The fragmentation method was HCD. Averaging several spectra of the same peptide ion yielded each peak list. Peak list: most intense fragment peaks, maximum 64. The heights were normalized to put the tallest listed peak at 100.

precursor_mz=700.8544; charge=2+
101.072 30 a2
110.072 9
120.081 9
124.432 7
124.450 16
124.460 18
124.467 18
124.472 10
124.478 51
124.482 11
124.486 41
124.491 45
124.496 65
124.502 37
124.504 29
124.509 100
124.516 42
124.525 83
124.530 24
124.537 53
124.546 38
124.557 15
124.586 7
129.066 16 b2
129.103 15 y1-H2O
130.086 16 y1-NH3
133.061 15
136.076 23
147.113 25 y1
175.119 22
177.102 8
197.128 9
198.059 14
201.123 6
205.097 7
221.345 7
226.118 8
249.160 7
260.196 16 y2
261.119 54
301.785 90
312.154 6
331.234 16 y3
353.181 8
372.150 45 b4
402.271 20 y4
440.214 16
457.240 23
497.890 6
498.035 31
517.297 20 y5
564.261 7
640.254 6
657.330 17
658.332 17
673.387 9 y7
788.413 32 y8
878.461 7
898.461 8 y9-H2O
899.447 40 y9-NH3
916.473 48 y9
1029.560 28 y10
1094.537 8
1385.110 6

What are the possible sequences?
AGDQIQS(+27.99)GVDAAIK - very strong

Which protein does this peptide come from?
Large ribosomal subunit protein uL2 (rplB, P60422), residues 112 to 125.

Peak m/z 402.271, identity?
It is y4 at m/z 402.271: the last 4 residues (AAIK), charge 1+.

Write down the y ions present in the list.
y1, y2, y3, y4, y5, y7, y8, y9 and y10.